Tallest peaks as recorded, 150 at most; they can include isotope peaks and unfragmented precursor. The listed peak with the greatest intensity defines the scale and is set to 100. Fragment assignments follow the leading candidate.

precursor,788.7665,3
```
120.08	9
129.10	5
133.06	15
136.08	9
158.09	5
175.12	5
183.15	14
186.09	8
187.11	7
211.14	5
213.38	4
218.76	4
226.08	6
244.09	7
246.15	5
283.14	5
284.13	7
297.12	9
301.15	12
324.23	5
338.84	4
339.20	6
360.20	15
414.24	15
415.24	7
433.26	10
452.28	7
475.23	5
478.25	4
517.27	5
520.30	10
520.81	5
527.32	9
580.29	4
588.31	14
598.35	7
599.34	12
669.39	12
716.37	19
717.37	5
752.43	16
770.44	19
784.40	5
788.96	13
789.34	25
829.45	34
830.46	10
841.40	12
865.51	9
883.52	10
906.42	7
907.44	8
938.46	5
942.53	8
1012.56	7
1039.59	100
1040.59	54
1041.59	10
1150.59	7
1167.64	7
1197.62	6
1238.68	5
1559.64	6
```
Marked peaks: 175.12 is y(1) +R, 246.15 is y(2) +A, 360.20 is y(3) +N, 475.23 is y(4) +D, 588.31 is y(5) +I, 716.37 is y(6) +Q, 829.45 is y(7) +L, 942.53 is y(8) +I, 1039.59 is y(9) +P, 520.30 is y(9)++, 1167.64 is y(10) +Q, 1238.68 is y(11) +A, 301.15 is b(2) +NK(cm), 414.24 is b(3) +I, 527.32 is b(4) +I, 598.35 is b(5) +A, 669.39 is b(6) +A, 770.44 is b(7) +T, 883.52 is b(8) +I, 1012.56 is b(9) +E, 599.34 is b(11)++ +NA, 158.09 is y(1)-NH3, 283.14 is b(2)-H2O, 284.13 is b(2)-NH3, 752.43 is b(7)-H2O, 865.51 is b(8)-H2O, 433.26 is b(8)-H2O++, 183.15 is PI-CO internal, 186.09 is NA internal, 211.14 is PI internal, 226.08 is EN-H2O internal, 244.09 is EN internal, 324.23 is PIL internal, 339.20 is QPI internal, 452.28 is QPIL internal, 415.24 is b(3) isotope, 717.37 is y(6) isotope, 830.46 is y(7) isotope, 1040.59 is y(9) isotope, 1041.59 is y(9) 2nd isotope
Putative IDs:
  NK(cm)IIAATIENAQPILQIDNAR [70%]
  (cm)-NKIIAATIENAQPILQIDNAR [5%]
The fragments leave the site open.

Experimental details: The sample was obtained from Homo sapiens. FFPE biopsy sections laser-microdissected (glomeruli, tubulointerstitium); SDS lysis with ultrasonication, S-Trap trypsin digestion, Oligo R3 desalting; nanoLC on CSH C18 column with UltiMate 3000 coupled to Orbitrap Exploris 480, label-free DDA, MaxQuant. Sample details: material: laser-microdissected kidney biopsy tissue (FFPE); clinical group: idiopathic nephrotic syndrome. The peptides come from proteins digested with trypsin. Recorded with HCD fragmentation (instrument: Orbitrap Exploris 480).